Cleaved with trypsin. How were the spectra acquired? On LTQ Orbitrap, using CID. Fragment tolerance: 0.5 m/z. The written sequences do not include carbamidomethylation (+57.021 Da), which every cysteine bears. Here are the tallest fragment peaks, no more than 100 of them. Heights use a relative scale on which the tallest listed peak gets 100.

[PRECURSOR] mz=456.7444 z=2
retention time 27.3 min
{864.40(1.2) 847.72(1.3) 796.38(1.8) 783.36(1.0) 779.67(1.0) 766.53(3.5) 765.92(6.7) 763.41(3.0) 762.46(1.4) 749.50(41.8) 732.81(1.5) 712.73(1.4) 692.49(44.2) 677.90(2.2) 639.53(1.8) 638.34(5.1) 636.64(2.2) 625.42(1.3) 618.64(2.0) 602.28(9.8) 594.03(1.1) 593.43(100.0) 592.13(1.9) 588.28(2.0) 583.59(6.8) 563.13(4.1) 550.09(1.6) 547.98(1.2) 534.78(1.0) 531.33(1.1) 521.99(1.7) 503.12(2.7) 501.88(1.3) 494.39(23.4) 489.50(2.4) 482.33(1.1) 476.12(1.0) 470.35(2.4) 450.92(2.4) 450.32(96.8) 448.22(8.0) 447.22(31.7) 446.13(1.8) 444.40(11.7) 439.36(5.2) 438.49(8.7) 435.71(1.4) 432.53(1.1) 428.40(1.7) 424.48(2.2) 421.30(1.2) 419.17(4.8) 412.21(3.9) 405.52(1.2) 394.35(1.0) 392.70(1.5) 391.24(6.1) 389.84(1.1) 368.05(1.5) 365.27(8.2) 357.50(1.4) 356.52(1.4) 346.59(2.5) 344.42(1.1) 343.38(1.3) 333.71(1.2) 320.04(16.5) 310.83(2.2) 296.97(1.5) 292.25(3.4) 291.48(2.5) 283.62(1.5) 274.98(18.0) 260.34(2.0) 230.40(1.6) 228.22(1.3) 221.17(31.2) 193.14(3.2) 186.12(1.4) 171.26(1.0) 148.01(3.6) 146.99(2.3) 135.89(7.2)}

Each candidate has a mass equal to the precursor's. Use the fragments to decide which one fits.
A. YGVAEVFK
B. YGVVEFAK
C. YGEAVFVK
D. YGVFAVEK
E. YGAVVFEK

Which one? B, YGVVEFAK. In terms of matched b and y ions, the counts are 11 for A, 13 for B, 8 for C, 10 for D and 10 for E.

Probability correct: 99%
Explained peaks:
mz,ion
193.14,a2
221.17,b2
292.25,a3
320.04,b3
365.27,y3
419.17,b4
494.39,y4
593.43,y5
692.49,y6
749.50,y7
766.53,b7